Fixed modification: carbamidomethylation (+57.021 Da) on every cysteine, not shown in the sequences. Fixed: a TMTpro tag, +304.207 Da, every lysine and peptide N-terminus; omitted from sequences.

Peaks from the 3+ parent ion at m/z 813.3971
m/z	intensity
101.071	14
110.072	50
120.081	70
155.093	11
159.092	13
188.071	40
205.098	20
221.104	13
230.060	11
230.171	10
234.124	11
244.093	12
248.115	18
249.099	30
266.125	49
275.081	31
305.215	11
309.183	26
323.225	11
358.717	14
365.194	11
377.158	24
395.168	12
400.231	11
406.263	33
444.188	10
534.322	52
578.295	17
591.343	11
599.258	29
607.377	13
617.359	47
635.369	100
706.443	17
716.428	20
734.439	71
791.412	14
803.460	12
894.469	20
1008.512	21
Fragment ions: 205.098 y1; 599.258 y4; 406.263 b1; 534.322 b2; 635.369 b3; 734.439 b4; 894.469 b5; 1008.512 b6; 444.188 y3-H2O; 617.359 b3-H2O; 716.428 b4-H2O; 607.377 a3; 706.443 a4; 244.093 internal DGA; 266.125 internal QH; 275.081 internal CN; 365.194 internal VQH; 377.158 internal HQE-H2O; 395.168 internal HQE; 101.071 immonium Q; 110.072 immonium H; 120.081 immonium F; 159.092 immonium W; 305.215 tag ion
Possible identities:
#1 TQTVCNFTDGALVQHQEW (90%)
Modifications: only the fixed ones | Measured neutral mass: 2437.169 Da

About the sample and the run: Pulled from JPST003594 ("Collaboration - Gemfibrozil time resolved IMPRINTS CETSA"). Taxon: Homo sapiens. Recorded for this sample: strain: PC3; fraction: 7. Digested with trypsin. Precursors were fragmented using HCD; instrument: Q Exactive.